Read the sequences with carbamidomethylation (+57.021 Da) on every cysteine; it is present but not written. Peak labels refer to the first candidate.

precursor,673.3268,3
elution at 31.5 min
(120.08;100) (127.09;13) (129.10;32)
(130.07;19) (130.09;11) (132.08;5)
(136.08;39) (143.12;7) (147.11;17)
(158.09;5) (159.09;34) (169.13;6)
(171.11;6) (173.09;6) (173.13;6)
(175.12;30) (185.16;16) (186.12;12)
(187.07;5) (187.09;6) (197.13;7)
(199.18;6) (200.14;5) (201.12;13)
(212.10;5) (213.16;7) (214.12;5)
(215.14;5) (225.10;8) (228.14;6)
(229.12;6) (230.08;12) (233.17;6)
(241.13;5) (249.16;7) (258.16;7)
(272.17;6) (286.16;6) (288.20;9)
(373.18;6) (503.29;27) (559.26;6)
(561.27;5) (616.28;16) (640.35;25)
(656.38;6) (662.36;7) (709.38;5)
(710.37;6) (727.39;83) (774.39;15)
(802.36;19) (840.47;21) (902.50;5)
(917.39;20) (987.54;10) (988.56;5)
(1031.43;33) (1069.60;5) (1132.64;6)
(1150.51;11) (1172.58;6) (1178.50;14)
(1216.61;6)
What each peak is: 175.12 is y1 +R, 288.20 is y2 +L, 503.29 is y4 +SQ, 640.35 is y5 +H, 727.39 is y6 +S, 840.47 is y7 +I, 987.54 is y8 +F, 1216.61 is y10 +N(+0.98)N, 258.16 is b2 +TR, 373.18 is b3 +D, 559.26 is b4 +W, 616.28 is b5 +G, 802.36 is b6 +W, 917.39 is b7 +N(+0.98), 1031.43 is b8 +N, 1178.50 is b9 +F, 158.09 is y1-NH3, 709.38 is y6-H2O, 710.37 is y6-NH3, 241.13 is b2-NH3, 1150.51 is a9, 173.13 is internal-IS-CO, 201.12 is internal-IS, 225.10 is internal-SH, 230.08 is internal-N(+0.98)N, 120.08 is imm. F, 159.09 is imm. W
Match: TRDWGWN(+0.98)NFISHSQLR [probable] or TRDWGWNN(+0.98)FISHSQLR [outside chance]
Same sequence; the site is what is uncertain.
Molecular formula: C90H128N28O26; Explained intensity: 62%; Bonds covered: 13 of 15; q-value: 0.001; Protein's organism: Gallus gallus; Precursor neutral mass: 2016.959 Da

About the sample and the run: Digest: trypsin. Measured on Q Exactive HF (HCD).